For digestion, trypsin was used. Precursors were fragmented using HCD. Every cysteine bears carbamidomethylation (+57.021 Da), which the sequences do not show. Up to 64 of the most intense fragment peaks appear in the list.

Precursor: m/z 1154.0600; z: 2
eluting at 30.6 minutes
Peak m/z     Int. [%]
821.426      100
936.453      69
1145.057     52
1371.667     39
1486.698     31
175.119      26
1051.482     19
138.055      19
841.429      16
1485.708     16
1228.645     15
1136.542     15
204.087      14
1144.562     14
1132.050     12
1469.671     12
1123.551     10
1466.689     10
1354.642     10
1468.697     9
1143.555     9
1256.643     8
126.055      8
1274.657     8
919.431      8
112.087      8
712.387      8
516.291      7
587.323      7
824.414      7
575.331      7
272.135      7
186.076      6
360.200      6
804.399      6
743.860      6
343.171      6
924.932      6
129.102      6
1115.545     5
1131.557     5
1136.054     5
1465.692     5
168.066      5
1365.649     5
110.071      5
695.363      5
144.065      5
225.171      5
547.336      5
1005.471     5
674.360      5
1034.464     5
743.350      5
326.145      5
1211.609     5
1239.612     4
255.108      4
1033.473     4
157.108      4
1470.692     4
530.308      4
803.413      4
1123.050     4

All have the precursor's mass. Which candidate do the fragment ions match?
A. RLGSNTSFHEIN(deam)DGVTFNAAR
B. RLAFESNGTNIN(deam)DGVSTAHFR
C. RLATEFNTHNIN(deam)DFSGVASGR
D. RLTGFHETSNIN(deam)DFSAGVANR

RLTGFHETSNIN(deam)DFSAGVANR, choice D.

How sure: confident, 99%
Peaks accounted for: y1 +R = 175.119 | y3 +AN = 360.200 | y5 +GV = 516.291 | y6 +A = 587.323 | y7 +S = 674.360 | y8 +F = 821.426 | y9 +D = 936.453 | y10 +N(deam) = 1051.482 | y13 +SNI = 1365.649 | y14 +T = 1466.689 | b5 = 575.331 | b6 +H = 712.387 | b7 +E = 841.429 | b10 +TSN = 1143.555 | b11 +I = 1256.643 | b12 +N(deam) = 1371.667 | b13 +D = 1486.698 | b13 2+ = 743.860 | b17 2+ = 924.932 | y1-H2O = 157.108 | y2-NH3 = 272.135 | y3-NH3 = 343.171 | y8-H2O = 803.413 | y8-NH3 = 804.399 | y9-NH3 = 919.431 | y10-H2O = 1033.473 | y10-NH3 = 1034.464 | b6-NH3 = 695.363 | b7-NH3 = 824.414 | b11-NH3 = 1239.612 | b12-NH3 = 1354.642 | b13-H2O = 1468.697 | b13-NH3 = 1469.671 | a5 = 547.336 | a11 = 1228.645 | precursor-H2O 2+ = 1145.057 | imm H = 110.071 | imm R-NH3 = 112.087